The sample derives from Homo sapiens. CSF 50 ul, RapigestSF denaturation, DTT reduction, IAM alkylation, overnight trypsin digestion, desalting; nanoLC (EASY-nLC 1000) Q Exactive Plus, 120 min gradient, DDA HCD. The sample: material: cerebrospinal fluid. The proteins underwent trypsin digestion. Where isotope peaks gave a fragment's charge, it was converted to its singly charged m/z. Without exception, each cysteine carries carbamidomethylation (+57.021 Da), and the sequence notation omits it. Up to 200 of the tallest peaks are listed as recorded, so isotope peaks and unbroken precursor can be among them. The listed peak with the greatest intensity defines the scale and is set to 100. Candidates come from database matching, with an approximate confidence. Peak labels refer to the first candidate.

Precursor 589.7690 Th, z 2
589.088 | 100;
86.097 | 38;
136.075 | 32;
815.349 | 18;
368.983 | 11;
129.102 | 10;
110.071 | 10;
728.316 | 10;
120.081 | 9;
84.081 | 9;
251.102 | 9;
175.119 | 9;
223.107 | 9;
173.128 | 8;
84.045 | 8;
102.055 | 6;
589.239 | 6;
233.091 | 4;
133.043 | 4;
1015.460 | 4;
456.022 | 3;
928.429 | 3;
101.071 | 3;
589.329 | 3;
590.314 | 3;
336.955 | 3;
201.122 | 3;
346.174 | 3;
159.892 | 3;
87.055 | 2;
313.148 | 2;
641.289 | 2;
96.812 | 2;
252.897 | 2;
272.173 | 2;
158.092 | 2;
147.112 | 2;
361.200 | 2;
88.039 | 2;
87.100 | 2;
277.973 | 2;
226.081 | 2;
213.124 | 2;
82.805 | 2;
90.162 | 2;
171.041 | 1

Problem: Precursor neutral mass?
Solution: With 1.00728 as the proton mass, (m/z − 1.00728) × 2 = 1177.523 Da.

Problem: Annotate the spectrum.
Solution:
y1 +R	175.119
y5	641.289
y6 +S	728.316
y7 +S	815.349
y8 +L	928.429
y9 +S	1015.460
b2 +YS	251.102
y1-NH3	158.092
b2-H2O	233.091
b3-H2O	346.174
a2	223.107
internal-SL-CO	173.128
internal-SL	201.122
L/I immonium	86.097
D immonium	88.039
Y immonium	136.075
L/I immonium 13C	87.100

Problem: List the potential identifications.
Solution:
1. YSLSSYTSDR [high]

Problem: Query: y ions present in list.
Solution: y1, y5, y6, y7, y8 and y9.